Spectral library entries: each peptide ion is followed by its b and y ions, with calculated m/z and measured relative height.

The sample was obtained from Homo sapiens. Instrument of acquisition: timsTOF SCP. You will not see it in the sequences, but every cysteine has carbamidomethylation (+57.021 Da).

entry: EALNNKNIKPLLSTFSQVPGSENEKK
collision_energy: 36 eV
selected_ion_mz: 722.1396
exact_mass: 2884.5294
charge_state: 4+
mz: [314.171, 428.214, 444.725, 494.259, 513.291, 518.293, 542.257, 558.288, 618.359, 647.336, 670.352, 675.338, 718.417, 734.368, 768.941, 784.395, 791.389, 842.475, 882.462, 888.442, 897.479, 930.989, 950.020, 987.511, 1025.574]
intensity: [56.3, 31.8, 66.9, 47.0, 24.5, 29.8, 32.4, 37.1, 39.7, 13.9, 23.2, 6.0, 34.4, 33.8, 17.9, 13.2, 6.6, 26.5, 33.1, 100.0, 23.8, 21.2, 39.7, 22.5, 25.8]
assignment: ["b3", "b4", "y8++", "y9++", "b9++", "y4", "b5", "y10++", "b11++", "y5", "b6", "y12++", "b13++", "y6", "b14++", "b7", "y7", "b15++", "y16++", "y8", "b8", "y17++", "b17++", "y9", "b9"]

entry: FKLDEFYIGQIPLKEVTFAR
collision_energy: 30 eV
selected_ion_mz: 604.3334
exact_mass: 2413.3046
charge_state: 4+
mz: [276.171, 389.255, 393.224, 482.285, 494.272, 504.282, 528.774, 530.811, 557.284, 587.353, 593.341, 633.324, 651.382, 679.893, 722.383, 736.435, 780.393, 817.967, 850.478, 943.456, 963.562, 1060.615, 1173.699]
intensity: [27.0, 88.8, 50.6, 58.4, 68.6, 28.1, 86.5, 80.9, 67.4, 100.0, 13.5, 75.3, 76.4, 59.6, 50.6, 91.0, 51.7, 64.1, 20.2, 77.5, 22.5, 44.9, 21.4]
assignment: ["b2", "b3", "y3", "y8++", "y4", "b4", "b8++", "y9++", "b9++", "y10++", "y5", "b5", "y11++", "y12++", "y6", "y13++", "b6", "y14++", "y7", "b7", "y8", "y9", "y10"]

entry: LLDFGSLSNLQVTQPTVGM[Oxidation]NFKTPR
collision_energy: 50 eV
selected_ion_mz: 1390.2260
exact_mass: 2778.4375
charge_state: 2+
mz: [272.172, 342.202, 373.219, 501.314, 546.292, 633.324, 648.383, 746.408, 762.426, 833.440, 947.483, 966.483, 1060.567, 1188.626, 1263.651, 1391.710]
intensity: [100.0, 61.0, 40.2, 57.3, 69.5, 42.7, 29.3, 59.8, 58.5, 81.7, 57.3, 93.9, 35.4, 30.5, 21.9, 65.9]
assignment: ["y2", "b3", "y3", "y4", "b5", "b6", "y5", "b7", "y6", "b8", "b9", "y8", "b10", "b11", "y11", "y12"]

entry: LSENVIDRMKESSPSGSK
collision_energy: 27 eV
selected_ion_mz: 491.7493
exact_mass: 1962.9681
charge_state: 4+
mz: [238.129, 378.198, 475.251, 562.283, 597.301, 649.315, 654.814, 711.356, 760.891, 778.358, 817.912, 882.433]
intensity: [78.4, 34.3, 100.0, 47.1, 90.2, 26.5, 56.9, 93.1, 41.2, 45.1, 74.5, 81.4]
assignment: ["y5++", "y4", "y5", "y6", "y11++", "y7", "y12++", "y13++", "y14++", "y8", "y15++", "y16++"]

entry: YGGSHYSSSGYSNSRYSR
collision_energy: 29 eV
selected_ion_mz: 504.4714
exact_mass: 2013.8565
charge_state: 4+
mz: [221.092, 334.677, 425.214, 435.215, 502.204, 516.747, 545.257, 588.773, 632.289, 668.347, 675.805, 757.337, 825.866, 839.332, 926.404]
intensity: [61.4, 26.5, 40.4, 71.7, 33.1, 31.9, 90.4, 100.0, 57.2, 27.1, 75.3, 33.1, 40.4, 25.3, 19.9]
assignment: ["b2", "y5++", "y3", "y7++", "b5", "y8++", "y9++", "y10++", "y11++", "y5", "y12++", "y13++", "y14++", "b8", "y17++"]

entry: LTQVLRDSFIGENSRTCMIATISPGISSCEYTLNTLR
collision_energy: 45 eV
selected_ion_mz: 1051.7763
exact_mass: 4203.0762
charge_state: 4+
mz: [288.203, 343.198, 389.251, 442.266, 503.294, 555.350, 585.285, 616.378, 680.367, 717.425, 805.896, 849.412, 880.489, 1111.556, 1169.562, 1343.626]
intensity: [100.0, 77.8, 95.1, 88.9, 44.4, 48.1, 96.3, 55.6, 85.2, 53.1, 46.9, 77.8, 42.0, 72.9, 32.1, 46.9]
assignment: ["y2", "b3", "y3", "b4", "y4", "b5", "y9++", "y5", "b12++", "y6", "y14++", "y15++", "y7", "b19++", "y9", "y11"]